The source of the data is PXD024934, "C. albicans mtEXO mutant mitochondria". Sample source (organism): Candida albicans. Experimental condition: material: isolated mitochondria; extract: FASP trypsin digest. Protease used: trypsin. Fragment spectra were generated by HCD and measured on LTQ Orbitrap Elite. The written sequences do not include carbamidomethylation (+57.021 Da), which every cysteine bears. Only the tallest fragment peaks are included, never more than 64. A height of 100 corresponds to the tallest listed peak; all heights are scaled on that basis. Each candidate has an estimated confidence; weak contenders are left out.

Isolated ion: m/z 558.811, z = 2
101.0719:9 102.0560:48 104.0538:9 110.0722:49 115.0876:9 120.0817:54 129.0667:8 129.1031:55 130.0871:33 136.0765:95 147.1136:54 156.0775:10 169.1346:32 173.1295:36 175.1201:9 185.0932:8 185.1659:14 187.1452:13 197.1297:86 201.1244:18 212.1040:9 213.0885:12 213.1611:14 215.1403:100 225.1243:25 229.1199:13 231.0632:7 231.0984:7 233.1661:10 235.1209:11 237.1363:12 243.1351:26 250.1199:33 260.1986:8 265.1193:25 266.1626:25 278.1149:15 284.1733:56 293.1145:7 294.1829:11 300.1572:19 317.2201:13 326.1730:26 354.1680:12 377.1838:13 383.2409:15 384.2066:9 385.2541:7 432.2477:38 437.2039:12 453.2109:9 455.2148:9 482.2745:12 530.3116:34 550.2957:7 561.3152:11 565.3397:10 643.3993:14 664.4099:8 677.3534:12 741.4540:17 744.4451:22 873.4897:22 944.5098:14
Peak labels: 215.14 (a2), 284.17 (y2), 129.10 (y1-H2O), 147.11 (y1), 120.08 (F immonium), 110.07 (H immonium), 102.06 (a1), 530.31 (y4), 130.09 (y1-NH3), 243.14 (b2), 266.16 (y2-H2O), 225.12 (b2-H2O), 873.49 (y7), 744.45 (y6), 383.24 (y3), 643.40 (y5), 354.17 (b3-H2O), 384.21 (internal-FVH), 455.21 (b4-H2O)
Call: ELETIFVHK isolated at M+1, probability 0.90; else SLDHVGLTFK, probability 0.05
The fragments do not clearly separate these candidates.
Mods: none; Share of listed intensity explained: 46%; Observed mass: 1115.607 Da (M+1 peak)